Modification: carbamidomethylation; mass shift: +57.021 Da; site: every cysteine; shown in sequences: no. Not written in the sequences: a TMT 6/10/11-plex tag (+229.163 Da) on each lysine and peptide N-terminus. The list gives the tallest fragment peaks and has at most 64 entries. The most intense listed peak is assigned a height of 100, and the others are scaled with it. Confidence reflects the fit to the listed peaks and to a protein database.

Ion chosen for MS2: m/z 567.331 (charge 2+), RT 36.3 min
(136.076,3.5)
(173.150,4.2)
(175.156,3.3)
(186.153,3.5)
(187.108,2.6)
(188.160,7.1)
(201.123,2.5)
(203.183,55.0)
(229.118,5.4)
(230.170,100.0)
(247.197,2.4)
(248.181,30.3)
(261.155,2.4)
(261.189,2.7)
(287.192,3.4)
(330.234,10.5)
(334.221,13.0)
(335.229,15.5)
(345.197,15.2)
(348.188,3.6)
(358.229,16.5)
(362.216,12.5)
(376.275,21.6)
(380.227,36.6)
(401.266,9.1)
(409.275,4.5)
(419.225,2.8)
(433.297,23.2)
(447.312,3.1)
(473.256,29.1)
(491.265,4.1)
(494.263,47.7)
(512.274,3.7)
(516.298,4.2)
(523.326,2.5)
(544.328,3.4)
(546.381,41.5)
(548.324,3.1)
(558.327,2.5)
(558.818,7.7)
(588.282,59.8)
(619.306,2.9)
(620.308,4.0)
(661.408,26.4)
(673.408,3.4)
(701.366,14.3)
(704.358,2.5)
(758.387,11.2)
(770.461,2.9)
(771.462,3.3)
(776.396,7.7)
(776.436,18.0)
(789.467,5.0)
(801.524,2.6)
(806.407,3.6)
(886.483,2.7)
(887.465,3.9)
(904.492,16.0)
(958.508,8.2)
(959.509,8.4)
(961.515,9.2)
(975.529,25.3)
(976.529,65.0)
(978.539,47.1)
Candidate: GADDVAK
Confidence: confident, 99%
Mods: only the fixed ones
Formula: C43[13C]8H86N10[15N]2O16
Cleavages seen: 6 of 6
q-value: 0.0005
Observed mass: 1132.647 Da
Termini: one end was not made by the enzyme
Order not fixed by the main ion series: none
Peak assignments: 230.170 (whole tag), 287.192 (b1), 330.234 (a2), 358.229 (b2), 376.275 (y1), 447.312 (y2), 473.256 (b3), 546.381 (y3), 558.327 (p-H2O++), 558.818 (p-NH3++), 588.282 (b4), 661.408 (y4), 758.387 (b6), 776.436 (y5)

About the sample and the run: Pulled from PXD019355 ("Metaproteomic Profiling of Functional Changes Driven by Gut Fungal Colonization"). Sample organism: Mus musculus. The sample: material: jejunal tissue. Digestion was done with trypsin. MS instrument: Orbitrap Fusion Lumos | fragmentation: HCD.